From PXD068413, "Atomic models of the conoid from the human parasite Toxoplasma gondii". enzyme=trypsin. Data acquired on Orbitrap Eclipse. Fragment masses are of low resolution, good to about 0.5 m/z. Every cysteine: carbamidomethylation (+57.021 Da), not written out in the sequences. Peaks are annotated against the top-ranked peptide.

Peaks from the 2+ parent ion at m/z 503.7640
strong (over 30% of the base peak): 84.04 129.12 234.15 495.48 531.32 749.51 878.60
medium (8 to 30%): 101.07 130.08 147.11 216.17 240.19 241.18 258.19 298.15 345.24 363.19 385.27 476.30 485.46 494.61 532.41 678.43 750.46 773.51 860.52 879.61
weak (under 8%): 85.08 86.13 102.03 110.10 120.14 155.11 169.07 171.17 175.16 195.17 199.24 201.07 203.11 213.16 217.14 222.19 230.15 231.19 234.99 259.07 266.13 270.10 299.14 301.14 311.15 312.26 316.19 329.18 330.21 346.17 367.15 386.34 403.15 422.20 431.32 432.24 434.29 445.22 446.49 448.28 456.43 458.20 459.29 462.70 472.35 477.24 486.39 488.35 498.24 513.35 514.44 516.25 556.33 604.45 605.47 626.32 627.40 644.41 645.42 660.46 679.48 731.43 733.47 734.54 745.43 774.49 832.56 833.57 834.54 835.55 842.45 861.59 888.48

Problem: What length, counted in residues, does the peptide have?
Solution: 9 residues long.

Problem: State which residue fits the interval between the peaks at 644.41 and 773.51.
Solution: They sit 129.10 apart, and that matches glutamate (E) (residue mass 129.04).

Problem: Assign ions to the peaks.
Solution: y1 +K = 147.11 | y2 +S = 234.15 | y3 +E = 363.19 | y4 +A = 434.29 | y5 +P = 531.32 | y6 +F = 678.43 | y7 +A = 749.51 | y8 +E = 878.60 | b2 +KE = 258.19 | b3 +A = 329.18 | b4 +F = 476.30 | b6 +PA = 644.41 | b7 +E = 773.51 | b8 +S = 860.52 | y1-18 = 129.12 | y2-18 = 216.17 | y3-18 = 345.24 | y5-18 = 513.35 | y6-18 = 660.46 | y7-18 = 731.43 | b2-18 = 240.19 | b3-18 = 311.15 | b3-17 = 312.26 | b4-17 = 459.29 | b5-17 = 556.33 | b6-18 = 626.32 | b6-17 = 627.40 | b8-18 = 842.45 | a1 = 101.07 | precursor-18(2+) = 494.61 | F immonium = 120.14 | y5 iso1 = 532.41 | y6 iso1 = 679.48 | y7 iso1 = 750.46 | b7 iso1 = 774.49 | b8 iso1 = 861.59 | y8 iso1 = 879.61

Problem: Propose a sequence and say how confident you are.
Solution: KEAFPAESK [near certain]